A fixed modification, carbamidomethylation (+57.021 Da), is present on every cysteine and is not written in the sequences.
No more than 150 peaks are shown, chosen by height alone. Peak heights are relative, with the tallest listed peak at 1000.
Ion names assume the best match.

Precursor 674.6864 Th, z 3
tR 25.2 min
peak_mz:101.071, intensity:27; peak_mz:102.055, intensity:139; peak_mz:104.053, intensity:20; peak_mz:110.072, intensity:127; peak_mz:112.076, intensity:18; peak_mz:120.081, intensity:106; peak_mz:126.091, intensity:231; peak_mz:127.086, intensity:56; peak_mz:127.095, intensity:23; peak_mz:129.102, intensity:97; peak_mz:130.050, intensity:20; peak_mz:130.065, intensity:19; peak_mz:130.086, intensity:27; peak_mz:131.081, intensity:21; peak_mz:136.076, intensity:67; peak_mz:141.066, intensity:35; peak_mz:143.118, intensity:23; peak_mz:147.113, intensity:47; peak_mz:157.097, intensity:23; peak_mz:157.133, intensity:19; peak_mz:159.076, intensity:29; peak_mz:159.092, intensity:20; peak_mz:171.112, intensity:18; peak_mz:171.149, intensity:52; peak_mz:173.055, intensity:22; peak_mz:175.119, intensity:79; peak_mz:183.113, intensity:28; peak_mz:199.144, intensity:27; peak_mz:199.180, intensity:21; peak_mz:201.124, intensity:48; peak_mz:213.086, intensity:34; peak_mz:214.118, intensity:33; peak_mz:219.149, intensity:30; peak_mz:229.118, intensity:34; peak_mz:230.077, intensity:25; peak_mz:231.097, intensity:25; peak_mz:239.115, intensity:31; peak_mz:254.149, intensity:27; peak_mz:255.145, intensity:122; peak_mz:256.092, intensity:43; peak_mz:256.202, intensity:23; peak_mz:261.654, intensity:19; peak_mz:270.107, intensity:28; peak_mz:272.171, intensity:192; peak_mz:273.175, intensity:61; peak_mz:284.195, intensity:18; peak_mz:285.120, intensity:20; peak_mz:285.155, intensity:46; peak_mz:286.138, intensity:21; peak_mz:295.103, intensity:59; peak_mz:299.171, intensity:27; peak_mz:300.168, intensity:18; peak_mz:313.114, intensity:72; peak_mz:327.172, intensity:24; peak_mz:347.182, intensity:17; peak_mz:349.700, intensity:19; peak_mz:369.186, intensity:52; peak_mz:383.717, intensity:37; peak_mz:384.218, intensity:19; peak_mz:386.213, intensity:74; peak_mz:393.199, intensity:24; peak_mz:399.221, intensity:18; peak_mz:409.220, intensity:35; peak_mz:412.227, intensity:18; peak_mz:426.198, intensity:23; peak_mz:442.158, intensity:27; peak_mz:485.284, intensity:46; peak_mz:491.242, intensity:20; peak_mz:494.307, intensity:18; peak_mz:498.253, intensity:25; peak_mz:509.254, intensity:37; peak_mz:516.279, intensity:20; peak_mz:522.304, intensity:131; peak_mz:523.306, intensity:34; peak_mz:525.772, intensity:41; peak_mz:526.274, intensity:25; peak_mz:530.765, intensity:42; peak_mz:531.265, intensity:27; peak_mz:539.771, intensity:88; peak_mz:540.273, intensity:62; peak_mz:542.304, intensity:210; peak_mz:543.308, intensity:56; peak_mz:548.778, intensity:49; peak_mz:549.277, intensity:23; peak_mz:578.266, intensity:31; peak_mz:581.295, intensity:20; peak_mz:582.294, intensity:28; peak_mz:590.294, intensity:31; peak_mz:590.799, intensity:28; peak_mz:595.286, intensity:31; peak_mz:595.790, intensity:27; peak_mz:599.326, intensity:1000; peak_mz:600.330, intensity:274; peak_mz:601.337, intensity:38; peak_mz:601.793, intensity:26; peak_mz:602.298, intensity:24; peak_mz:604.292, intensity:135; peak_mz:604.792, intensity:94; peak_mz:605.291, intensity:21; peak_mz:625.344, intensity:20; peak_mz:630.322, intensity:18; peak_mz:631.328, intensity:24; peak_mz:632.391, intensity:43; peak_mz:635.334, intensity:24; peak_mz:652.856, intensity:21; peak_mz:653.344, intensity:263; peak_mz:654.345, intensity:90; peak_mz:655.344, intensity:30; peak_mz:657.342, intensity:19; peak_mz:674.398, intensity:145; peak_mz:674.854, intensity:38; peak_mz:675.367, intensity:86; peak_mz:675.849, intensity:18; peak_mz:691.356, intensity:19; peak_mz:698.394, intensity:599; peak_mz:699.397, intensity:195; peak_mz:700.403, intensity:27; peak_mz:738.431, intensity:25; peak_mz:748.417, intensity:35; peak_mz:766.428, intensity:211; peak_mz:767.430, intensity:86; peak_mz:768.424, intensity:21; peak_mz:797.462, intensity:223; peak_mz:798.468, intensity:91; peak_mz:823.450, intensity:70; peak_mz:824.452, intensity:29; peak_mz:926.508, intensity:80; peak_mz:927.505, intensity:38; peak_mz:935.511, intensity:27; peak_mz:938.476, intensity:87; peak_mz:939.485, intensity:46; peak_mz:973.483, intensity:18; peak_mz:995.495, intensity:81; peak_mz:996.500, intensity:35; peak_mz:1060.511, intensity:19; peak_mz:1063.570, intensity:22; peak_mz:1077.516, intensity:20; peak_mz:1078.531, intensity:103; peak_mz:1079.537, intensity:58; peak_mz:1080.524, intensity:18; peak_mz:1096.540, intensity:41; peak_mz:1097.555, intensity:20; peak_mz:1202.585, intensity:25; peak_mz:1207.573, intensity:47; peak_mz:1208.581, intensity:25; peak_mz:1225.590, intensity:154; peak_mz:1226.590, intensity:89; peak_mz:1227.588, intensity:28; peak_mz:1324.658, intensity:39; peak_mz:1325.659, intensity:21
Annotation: 175.119 (y1+) | 272.171 (y2+) | 386.213 (y3+) | 485.284 (y4+) | 542.304 (y5+) | 599.326 (y6+) | 300.168 (y6++) | 698.394 (y7+) | 349.700 (y7++) | 797.462 (y8+) | 926.508 (y9+) | 239.115 (b2+) | 409.220 (b3+) | 522.304 (b4+) | 261.654 (b4++) | 653.344 (b5+) | 327.172 (b5++) | 766.428 (b6+) | 383.717 (b6++) | 823.450 (b7+) | 412.227 (b7++) | 938.476 (b8+) | 995.495 (b9+) | 498.253 (b9++) | 1096.540 (b10+) | 548.778 (b10++) | 1225.590 (b11+) | 1324.658 (b12+) | 255.145 (y2-NH3+) | 369.186 (y3-NH3+) | 582.294 (y6-NH3+) | 635.334 (b5-H2O+) | 748.417 (b6-H2O+) | 1078.531 (b10-H2O+) | 539.771 (b10-H2O++) | 1207.573 (b11-H2O+) | 604.292 (b11-H2O++) | 494.307 (a4+) | 738.431 (a6+) | 129.102 (int VG-CO) | 131.081 (int GT-CO) | 141.066 (int GT-H2O) | 157.097 (int VG) | 159.076 (int GT) | 171.112 (int LG) | 171.149 (int VV-CO) | 173.055 (int GD) | 199.144 (int VV) | 201.124 (int EV-CO) | 213.086 (int TE-H2O) | 214.118 (int VN) | 229.118 (int EV) | 230.077 (int GDG) | 231.097 (int TE) | 256.202 (int K[Acetyl]L-CO) | 284.195 (int K[Acetyl]L) | 286.138 (int LGD) | 102.055 (immonium E) | 104.053 (immonium M) | 110.072 (immonium H) | 126.091 (immonium K(ac)-NH3) | 143.118 (immonium K(ac)) | 127.095 (immonium K(ac)-NH3 M+1) | 273.175 (y2+ M+1) | 384.218 (b6++ M+1) | 523.306 (b4+ M+1) | 540.273 (b10-H2O++ M+1) | 543.308 (y5+ M+1) | 549.277 (b10++ M+1) | 600.330 (y6+ M+1) | 601.337 (y6+ M+2) | 604.792 (b11-H2O++ M+1) | 605.291 (b11-H2O++ M+2) | 654.345 (b5+ M+1) | 655.344 (b5+ M+2) | 699.397 (y7+ M+1) | 700.403 (y7+ M+2) | 767.430 (b6+ M+1) | 798.468 (y8+ M+1) | 824.452 (b7+ M+1) | 927.505 (y9+ M+1) | 939.485 (b8+ M+1) | 996.500 (b9+ M+1) | 1079.537 (b10-H2O+ M+1) | 1208.581 (b11-H2O+ M+1) | 1226.590 (b11+ M+1) | 1227.588 (b11+ M+2) | 1325.659 (b12+ M+1)
ID: HTK[Acetyl]LMLGDGTEVVGGVNPR - 99%
Elemental formula: C86H144N26O28S
Mass error: +0.5 ppm
Bond coverage: 17 of 18
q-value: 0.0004
Source protein: Succinate--CoA ligase [ADP-forming] subunit alpha (sucD, Q9KY55)

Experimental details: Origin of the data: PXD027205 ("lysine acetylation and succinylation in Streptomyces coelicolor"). The material is from Streptomyces coelicolor. Sample details: strain: M145; material: mycelium cells; medium: TSB with 50 mM glucose; time: log phase, 2 days. The digesting enzyme was trypsin. The instrument was Q Exactive HF-X, and the fragmentation method was HCD.